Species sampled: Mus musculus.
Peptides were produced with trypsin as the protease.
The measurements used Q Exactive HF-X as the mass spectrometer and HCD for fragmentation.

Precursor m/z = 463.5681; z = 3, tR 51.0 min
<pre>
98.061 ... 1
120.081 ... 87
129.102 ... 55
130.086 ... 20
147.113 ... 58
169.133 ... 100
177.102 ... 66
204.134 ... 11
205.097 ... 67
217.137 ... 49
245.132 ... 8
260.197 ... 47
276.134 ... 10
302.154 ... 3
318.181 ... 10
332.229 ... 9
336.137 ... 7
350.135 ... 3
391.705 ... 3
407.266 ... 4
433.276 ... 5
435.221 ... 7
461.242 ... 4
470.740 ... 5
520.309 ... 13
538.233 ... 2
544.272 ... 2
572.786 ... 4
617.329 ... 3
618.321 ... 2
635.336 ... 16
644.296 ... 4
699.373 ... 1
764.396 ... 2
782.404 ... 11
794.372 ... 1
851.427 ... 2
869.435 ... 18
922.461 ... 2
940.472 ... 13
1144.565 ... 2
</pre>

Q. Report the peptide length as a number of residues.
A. It has 13 residues.

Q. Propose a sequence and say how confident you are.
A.
* LMGFASFDSTKGK: 99%

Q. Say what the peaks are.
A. 147.113 is y1; 204.134 is y2; 332.229 is y3; 433.276 is y4; 520.309 is y5; 635.336 is y6; 782.404 is y7; 391.705 is y7^2; 869.435 is y8; 435.221 is y8^2; 940.472 is y9; 470.740 is y9^2; 544.272 is y10^2; 1144.565 is y11; 572.786 is y11^2; 245.132 is b2; 302.154 is b3; 129.102 is y1-18; 130.086 is y1-17; 617.329 is y6-18; 764.396 is y7-18; 851.427 is y8-18; 922.461 is y9-18; 217.137 is a2; 177.102 is GF-28 internal; 205.097 is GF internal; 276.134 is GFA internal; 336.137 is MGF internal; 350.135 is SFD internal; 120.081 is imm(F)

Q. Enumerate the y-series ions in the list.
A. y1, y2, y3, y4, y5, y6, y7, y8, y9, y10 and y11.

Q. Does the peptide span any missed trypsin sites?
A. 1, after K11.

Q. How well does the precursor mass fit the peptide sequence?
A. Computed m/z 463.5675, giving +1.4 ppm error.

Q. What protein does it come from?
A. U4/U6.U5 small nuclear ribonucleoprotein 27 kDa protein (Snrnp27, Q8K194), residues 106 to 118.